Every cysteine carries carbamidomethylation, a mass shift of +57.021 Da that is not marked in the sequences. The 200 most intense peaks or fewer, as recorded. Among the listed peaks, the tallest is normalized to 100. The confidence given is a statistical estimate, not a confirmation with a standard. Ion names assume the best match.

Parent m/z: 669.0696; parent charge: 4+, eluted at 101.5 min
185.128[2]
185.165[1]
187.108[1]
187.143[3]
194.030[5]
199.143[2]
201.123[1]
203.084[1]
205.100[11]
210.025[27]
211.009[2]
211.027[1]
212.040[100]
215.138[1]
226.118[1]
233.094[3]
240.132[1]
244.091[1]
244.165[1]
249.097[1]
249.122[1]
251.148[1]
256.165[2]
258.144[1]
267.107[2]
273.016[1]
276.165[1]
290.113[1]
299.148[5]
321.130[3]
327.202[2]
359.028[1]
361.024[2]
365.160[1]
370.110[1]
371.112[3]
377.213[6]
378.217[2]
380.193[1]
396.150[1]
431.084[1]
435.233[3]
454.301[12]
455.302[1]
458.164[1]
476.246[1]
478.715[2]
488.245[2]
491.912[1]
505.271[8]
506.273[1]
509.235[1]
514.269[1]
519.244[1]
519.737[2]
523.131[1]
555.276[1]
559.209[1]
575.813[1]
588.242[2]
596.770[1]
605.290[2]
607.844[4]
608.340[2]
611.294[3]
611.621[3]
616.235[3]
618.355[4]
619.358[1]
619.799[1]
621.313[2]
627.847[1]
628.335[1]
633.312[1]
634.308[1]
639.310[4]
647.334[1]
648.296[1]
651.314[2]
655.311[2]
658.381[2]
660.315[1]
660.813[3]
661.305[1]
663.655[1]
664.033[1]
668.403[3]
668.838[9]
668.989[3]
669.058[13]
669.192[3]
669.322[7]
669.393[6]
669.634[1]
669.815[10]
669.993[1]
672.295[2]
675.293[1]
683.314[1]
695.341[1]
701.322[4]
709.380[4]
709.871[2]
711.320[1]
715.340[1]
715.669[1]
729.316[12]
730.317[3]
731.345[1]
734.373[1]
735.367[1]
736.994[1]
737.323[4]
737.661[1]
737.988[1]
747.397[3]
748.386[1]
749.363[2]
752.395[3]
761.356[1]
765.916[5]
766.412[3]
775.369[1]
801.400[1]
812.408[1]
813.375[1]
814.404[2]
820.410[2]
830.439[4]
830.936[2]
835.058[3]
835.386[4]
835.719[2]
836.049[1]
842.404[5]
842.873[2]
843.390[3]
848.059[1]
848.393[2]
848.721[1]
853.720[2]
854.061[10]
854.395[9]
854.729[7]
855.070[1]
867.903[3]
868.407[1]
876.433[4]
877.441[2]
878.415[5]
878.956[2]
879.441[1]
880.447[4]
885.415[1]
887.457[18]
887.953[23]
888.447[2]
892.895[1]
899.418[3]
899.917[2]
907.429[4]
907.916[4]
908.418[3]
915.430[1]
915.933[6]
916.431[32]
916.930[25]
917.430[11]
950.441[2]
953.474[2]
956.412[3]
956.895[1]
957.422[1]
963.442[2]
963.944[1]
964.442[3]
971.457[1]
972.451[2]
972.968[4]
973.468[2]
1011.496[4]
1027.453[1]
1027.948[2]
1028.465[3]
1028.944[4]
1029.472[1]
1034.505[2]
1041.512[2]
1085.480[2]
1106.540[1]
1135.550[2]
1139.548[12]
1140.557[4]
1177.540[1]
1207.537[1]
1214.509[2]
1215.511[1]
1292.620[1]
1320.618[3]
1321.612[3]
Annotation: 276.17 (y2); 377.21 (y3); 505.27 (y4); 618.36 (y5); 747.40 (y6); 876.43 (y7); 1177.54 (y9); 775.37 (y12^2); 867.90 (y14^2); 916.43 (y15^2); 611.29 (y15^3); 972.97 (y16^2); 1041.51 (y17^2); 835.06 (y20^3); 854.06 (y21^3); 729.32 (b6); 365.16 (b6^2); 842.40 (b7); 899.42 (b15^2); 1028.47 (b17^2); 488.25 (y4-NH3); 907.43 (y15-H2O^2); 907.92 (y15-NH3^2); 964.44 (y16-NH3^2); 711.32 (b6-H2O); 1106.54 (b10-H2O); 701.32 (a6); 814.40 (a7); 380.19 (internal EHI); 396.15 (internal EEH); 509.24 (internal EEHI); 559.21 (internal YEEH); 655.31 (internal PGQTRD); 378.22 (y3 iso1); 506.27 (y4 iso1); 619.36 (y5 iso1); 730.32 (b6 iso1); 835.39 (y20^3 iso1); 835.72 (y20^3 iso2); 836.05 (y20^3 iso3); 854.40 (y21^3 iso1); 854.73 (y21^3 iso2); 855.07 (y21^3 iso3); 868.41 (y14^2 iso1); 877.44 (y7 iso1); 899.92 (b15^2 iso1); 908.42 (y15-NH3^2 iso1); 916.93 (y15^2 iso1); 917.43 (y15^2 iso2); 973.47 (y16^2 iso1)
Proposed sequence: LGYEEHIPGQTRDWN[Deamidated]EELQTTR
Assignment confidence: 65%
Also possible: LGYEEHIPGQ[Deamidated]TRDWNEELQTTR (prob. 25%)

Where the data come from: Species listed for the study: Homo sapiens and Mus musculus. The sample was digested using trypsin. Instrument: Q Exactive.